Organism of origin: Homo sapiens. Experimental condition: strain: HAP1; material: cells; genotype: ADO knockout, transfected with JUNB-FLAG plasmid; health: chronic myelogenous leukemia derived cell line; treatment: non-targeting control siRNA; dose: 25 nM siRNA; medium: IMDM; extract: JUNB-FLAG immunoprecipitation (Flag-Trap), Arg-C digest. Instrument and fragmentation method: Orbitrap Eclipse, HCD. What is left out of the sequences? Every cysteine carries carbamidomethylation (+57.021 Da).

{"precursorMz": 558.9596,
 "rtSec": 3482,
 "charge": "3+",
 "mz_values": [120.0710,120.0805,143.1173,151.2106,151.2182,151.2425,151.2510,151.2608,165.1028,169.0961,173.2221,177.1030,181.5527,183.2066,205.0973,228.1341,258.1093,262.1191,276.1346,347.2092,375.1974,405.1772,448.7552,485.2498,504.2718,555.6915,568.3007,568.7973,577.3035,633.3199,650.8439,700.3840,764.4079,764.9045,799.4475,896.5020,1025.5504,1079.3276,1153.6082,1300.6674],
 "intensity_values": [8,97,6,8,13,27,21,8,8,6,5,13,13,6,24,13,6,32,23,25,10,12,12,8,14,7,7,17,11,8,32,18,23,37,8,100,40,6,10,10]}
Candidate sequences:
* FGGIFQEPVSKYFR	very high, 99%
Molecular formula: C81H115N19O20
Bonds covered: 10 of 13
From protein: Very large A-kinase anchor protein (CRYBG3, Q68DQ2)
Residues: 2255-2268
Observed mass: 1673.857 Da
Peak assignments:
120.0805	immonium F
177.1030	a(2)
205.0973	b(2)
228.1341	int(GGI)
258.1093	int(QE)
262.1191	b(3)
276.1346	int(FQ)
347.2092	a(4)
375.1974	b(4)
405.1772	int(FQE)
448.7552	y(7)++
485.2498	y(3)
504.2718	y(8)-H2O++
568.3007	y(9)-H2O++
568.7973	y(9)-NH3++
577.3035	y(9)++
650.8439	y(10)++
700.3840	y(5)
764.4079	y(13)++
764.9045	y(13)++ isotope
799.4475	y(6)
896.5020	y(7)
1025.5504	y(8)
1153.6082	y(9)
1300.6674	y(10)